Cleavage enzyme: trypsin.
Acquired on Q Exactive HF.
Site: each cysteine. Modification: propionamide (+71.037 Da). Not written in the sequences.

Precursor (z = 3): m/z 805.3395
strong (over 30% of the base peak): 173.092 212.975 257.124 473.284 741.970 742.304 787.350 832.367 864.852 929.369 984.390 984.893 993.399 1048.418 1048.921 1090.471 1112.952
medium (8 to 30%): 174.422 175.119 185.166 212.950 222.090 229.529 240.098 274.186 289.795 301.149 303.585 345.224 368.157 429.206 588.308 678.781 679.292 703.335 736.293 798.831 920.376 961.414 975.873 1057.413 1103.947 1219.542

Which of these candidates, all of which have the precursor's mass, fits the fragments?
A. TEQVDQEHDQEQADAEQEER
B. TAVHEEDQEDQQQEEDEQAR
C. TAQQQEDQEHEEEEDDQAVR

Answer: C, TAQQQEDQEHEEEEDDQAVR. Count the b and y ions that match: 1 for A, 2 for B and 17 for C.

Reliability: secure, 99%
Marked peaks: 1048.921 = y_17-NH3^2 | 984.893 = y_16-NH3^2 | 1112.952 = y_18-NH3^2 | 993.399 = y_16^2 | 929.369 = y_15^2 | 173.092 = b_2 | 864.852 = y_14^2 | 473.284 = y_4 | 832.367 = y_7 | 257.124 = internal-QQ | 1048.418 = y_17-H2O^2 | 984.390 = y_16-H2O^2 | 1090.471 = y_9 | 798.831 = y_13-NH3^2 | 961.414 = y_8 | 1057.413 = y_17^2 | 920.376 = y_15-H2O^2 | 703.335 = y_6 | 678.781 = y_11^2 | 429.206 = b_4 | 175.119 = y_1 | 588.308 = y_5 | 301.149 = b_3 | 274.186 = y_2 | 345.224 = y_3